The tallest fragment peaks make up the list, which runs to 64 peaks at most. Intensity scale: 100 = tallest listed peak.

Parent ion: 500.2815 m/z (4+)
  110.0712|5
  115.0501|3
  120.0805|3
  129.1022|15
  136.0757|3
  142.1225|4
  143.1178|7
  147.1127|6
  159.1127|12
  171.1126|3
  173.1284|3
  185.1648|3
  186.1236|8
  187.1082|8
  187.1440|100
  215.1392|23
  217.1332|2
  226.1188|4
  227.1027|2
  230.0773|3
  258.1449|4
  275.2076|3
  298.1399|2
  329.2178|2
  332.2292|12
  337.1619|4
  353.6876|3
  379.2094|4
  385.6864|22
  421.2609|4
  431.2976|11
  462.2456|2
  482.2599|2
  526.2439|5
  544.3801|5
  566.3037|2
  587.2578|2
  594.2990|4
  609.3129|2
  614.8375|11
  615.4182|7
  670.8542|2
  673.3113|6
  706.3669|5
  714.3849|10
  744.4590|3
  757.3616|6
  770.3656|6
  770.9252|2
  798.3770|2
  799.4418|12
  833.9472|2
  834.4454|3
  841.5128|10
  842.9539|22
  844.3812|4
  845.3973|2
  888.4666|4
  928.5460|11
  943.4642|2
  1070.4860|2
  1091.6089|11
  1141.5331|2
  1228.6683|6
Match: TIVSGIAQHYSPEALVGKK
Confidence in the match: 99%
Modified residues: none
Elemental formula: C90H148N24O27
Monoisotopic mass: 1997.0946 Da
Share of listed intensity explained: 74%
Protein: Methionine--tRNA ligase (metG, A0A857DEP2)
Residues: 601-619
Order taken from the database: T1-I2, A7-Q8
Annotation:
| m/z | ion |
|---|---|
| 110.0712 | H immonium |
| 129.1022 | y(1)-H2O |
| 136.0757 | Y immonium |
| 143.1178 | GI-CO internal |
| 147.1127 | y(1) |
| 159.1127 | VS-CO internal |
| 171.1126 | GI internal |
| 186.1236 | GK internal |
| 187.1082 | VS internal |
| 187.1440 | a(2) |
| 215.1392 | b(2) |
| 227.1027 | PE internal |
| 258.1449 | SGI internal |
| 275.2076 | y(2) |
| 298.1399 | PEA internal |
| 332.2292 | y(3) |
| 337.1619 | AQH internal |
| 421.2609 | y(8)++ |
| 431.2976 | y(4) |
| 544.3801 | y(5) |
| 614.8375 | y(11)++ |
| 615.4182 | y(6) |
| 714.3849 | y(13)++ |
| 744.4590 | y(7) |
| 770.9252 | y(14)++ |
| 799.4418 | y(15)++ |
| 833.9472 | b(16)++ |
| 834.4454 | y(16)-NH3++ |
| 841.5128 | y(8) |
| 842.9539 | y(16)++ |
| 928.5460 | y(9) |
| 1091.6089 | y(10) |
| 1228.6683 | y(11) |
Looks chimeric with: GGDPFM(ox)FGR, 2+, precursor 500.22. Ions: b(2) 115.0501, b(3) 230.0773, y(3) 379.2094, y(4) 526.2439, y(5) 673.3113, y(6) 770.3656

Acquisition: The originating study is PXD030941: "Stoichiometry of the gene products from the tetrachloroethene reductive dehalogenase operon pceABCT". The material is from Dehalobacter restrictus. The protease here was trypsin. Recorded with HCD fragmentation (instrument: Orbitrap Exploris 480).